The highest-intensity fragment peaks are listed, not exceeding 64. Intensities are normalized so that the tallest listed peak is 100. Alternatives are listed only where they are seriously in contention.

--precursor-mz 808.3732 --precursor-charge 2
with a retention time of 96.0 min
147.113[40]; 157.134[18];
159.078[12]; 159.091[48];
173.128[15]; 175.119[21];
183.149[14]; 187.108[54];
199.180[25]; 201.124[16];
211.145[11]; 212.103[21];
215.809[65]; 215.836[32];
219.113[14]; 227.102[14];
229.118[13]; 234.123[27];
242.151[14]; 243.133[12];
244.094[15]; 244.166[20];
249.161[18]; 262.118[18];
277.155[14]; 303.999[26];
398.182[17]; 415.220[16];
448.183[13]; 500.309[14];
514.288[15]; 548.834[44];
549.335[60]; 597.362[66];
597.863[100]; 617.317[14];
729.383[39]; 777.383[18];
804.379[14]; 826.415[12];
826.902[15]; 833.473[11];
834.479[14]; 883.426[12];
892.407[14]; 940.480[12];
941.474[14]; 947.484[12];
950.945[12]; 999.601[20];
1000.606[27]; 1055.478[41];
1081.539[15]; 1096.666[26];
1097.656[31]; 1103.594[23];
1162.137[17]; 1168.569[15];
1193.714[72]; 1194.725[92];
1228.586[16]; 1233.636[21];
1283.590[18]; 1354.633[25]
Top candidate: NFADIYDSWESIR
ID confidence: 0.99
Chemical formula: C73H102N18O24 | Monoisotopic mass: 1614.7314 Da | Mass error: +0.3 ppm | Matched intensity: 16% | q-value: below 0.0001 | Source protein: Alpha-galactosidase (GLA, E1B725) | Precursor neutral mass: 1614.732 Da | Stretches of unproven order: N1-F2, S8-I12
Peak labels: imm(W) at 159.091, y1 at 175.119, a2 at 234.123, b2 at 262.118, b4 at 448.183, y6 at 777.383, y7 at 892.407, y8 at 1055.478, y9 at 1168.569, y10 at 1283.590, y11 at 1354.633

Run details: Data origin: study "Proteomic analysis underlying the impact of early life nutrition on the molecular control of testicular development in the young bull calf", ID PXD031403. The sample analysed here came from Bos taurus. Experimental condition: material: testes parenchyma. The proteins were cleaved with trypsin. The fragmentation method was HCD, and the measurements were made on Q Exactive.